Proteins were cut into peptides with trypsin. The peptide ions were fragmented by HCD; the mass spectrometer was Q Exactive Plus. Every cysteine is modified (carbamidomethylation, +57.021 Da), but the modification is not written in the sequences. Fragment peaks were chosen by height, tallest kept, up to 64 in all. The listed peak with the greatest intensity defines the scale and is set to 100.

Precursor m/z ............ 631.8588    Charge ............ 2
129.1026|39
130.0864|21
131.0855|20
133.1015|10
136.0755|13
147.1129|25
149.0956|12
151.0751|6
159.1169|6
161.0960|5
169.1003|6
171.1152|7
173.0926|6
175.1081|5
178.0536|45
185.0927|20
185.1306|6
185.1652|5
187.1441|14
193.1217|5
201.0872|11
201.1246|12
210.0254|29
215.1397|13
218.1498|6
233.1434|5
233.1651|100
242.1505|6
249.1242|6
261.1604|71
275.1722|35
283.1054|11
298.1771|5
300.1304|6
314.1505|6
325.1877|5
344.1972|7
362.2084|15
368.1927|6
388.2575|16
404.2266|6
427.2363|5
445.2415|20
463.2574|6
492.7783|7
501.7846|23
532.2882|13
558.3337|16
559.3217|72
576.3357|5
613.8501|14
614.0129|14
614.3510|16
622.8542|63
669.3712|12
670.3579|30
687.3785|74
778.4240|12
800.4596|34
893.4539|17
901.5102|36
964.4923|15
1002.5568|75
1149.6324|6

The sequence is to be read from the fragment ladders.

Precursor neutral mass is 1261.703 Da (m/z 631.8588, charge state 2+).

y-ion ladder, read starting at the C-terminus, from H2O plus a proton (19.018):
y1 147.1129: +128.0951 = K
y2 218.1498: +71.0369 = A
y3 275.1722: +57.0224 = G
y4 388.2575: +113.0853 = L/I
y6 559.3217: +171.0642 = possibly G + N (order not shown)
y7 687.3785: +128.0568 = Q
y8 800.4596: +113.0811 = L/I
y9 901.5102: +101.0506 = T
y10 1002.5568: +101.0466 = T
y11 1149.6324: +147.0756 = F
From: last y ion; to: whole peptide (MH+); difference: 113.08 = L/I

b series, read from the N-terminus, beginning at a proton (1.007):
b2 261.1604: +260.1531 = possibly F + L/I (order not shown)
b3 362.2084: +101.0480 = T
b4 463.2574: +101.0490 = T
b5 576.3357: +113.0783 = L/I

Result: LFTTLQ{171.0642}LGAK, incomplete where a mass is shown. Leu and Ile weigh the same, so both are written L.

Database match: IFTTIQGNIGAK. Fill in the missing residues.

- GN: calculated 171.064, observed 171.0642
The whole peptide comes to 1261.703 Da, against 1261.703 measured.

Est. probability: 0.99
Interpreted peaks:
- y_1-H2O, 129.1026
- y_1-NH3, 130.0864
- y_1, 147.1129
- int. IG, 171.1152
- int. TI-CO, 187.1441
- y_2-NH3, 201.1246
- int. TI, 215.1397
- y_2, 218.1498
- a_2, 233.1651
- int. IQ, 242.1505
- int. FT, 249.1242
- b_2, 261.1604
- y_3, 275.1722
- int. QGN, 300.1304
- y_7²⁺, 344.1972
- b_3, 362.2084
- y_4, 388.2575
- b_4-H2O, 445.2415
- b_4, 463.2574
- y_10-H2O²⁺, 492.7783
- y_10²⁺, 501.7846
- b_5-H2O, 558.3337
- y_6, 559.3217
- b_5, 576.3357
- precursor-H2O²⁺, 622.8542
- y_7-NH3, 670.3579
- y_7, 687.3785
- y_8, 800.4596
- y_9, 901.5102
- y_10, 1002.5568
- y_11, 1149.6324